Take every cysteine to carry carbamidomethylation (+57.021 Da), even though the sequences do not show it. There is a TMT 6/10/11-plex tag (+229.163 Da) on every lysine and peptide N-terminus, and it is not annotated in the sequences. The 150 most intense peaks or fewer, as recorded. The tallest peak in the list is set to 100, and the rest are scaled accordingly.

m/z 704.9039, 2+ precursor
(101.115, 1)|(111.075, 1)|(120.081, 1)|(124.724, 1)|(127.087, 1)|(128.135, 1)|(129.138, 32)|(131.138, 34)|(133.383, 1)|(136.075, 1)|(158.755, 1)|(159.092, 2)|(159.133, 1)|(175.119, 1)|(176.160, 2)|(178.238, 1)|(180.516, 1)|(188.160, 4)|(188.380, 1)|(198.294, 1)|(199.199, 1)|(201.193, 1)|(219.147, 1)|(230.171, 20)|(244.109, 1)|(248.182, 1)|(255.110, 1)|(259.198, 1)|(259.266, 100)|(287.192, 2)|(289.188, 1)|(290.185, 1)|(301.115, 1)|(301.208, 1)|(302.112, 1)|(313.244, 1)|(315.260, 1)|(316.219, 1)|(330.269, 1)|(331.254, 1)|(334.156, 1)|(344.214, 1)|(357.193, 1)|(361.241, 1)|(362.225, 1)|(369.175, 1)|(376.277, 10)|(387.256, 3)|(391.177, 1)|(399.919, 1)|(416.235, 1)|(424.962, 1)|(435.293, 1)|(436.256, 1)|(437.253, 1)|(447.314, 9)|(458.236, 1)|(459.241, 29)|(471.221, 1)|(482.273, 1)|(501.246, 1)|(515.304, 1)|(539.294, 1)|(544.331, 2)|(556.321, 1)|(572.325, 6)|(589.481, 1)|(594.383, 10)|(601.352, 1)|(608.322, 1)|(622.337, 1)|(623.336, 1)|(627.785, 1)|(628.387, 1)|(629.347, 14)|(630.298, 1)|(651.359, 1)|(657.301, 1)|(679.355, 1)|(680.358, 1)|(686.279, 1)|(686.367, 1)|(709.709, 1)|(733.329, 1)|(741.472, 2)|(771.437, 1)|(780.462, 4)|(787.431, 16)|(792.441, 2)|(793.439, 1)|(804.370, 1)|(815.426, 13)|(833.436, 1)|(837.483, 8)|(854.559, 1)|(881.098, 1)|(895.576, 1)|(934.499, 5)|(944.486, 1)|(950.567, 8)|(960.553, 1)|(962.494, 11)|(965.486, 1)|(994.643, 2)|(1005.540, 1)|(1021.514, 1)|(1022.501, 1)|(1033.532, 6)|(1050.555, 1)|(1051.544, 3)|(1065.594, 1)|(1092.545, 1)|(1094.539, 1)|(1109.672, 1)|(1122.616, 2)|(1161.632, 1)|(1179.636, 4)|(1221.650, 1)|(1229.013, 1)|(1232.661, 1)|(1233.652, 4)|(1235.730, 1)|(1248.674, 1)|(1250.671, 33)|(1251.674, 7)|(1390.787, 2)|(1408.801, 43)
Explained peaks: y1 (376.277), y2 (447.314), y3 (594.383), y4 (780.462), y5 (837.483), y6 (950.567), y7 (1065.594), y8 (1122.616), b1 (287.192), b2 (344.214), b3 (459.241), b4 (572.325), b5 (629.347), b6 (815.426), b7 (962.494), b8 (1033.532), b7-H2O (944.486), a1 (259.198), a2 (316.219), a4 (544.331), a5 (601.352), a6 (787.431), a7 (934.499), a8 (1005.540), precursor (1408.801), internal LGW (357.193), internal GWF (391.177), immonium F (120.081), immonium W (159.092), whole tag (230.171), reporter ion (128.135), reporter ion (129.138), reporter ion (131.138)
Leading candidate: GGDLGWFAK [99%]
PTMs: only the fixed ones
Calculated mass: 1407.7916 Da
Error: +1.1 ppm
Explained intensity: 59%
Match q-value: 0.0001
Measured neutral mass: 1407.793 Da

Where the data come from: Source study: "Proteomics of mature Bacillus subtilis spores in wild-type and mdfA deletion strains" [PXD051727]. Species: Bacillus subtilis PY79. Sample details: strain: PY79; material: mature spores; extract: high pH reversed-phase peptide fraction; fraction: 6. Digestion: trypsin. Tandem mass spectra were obtained on Orbitrap Fusion.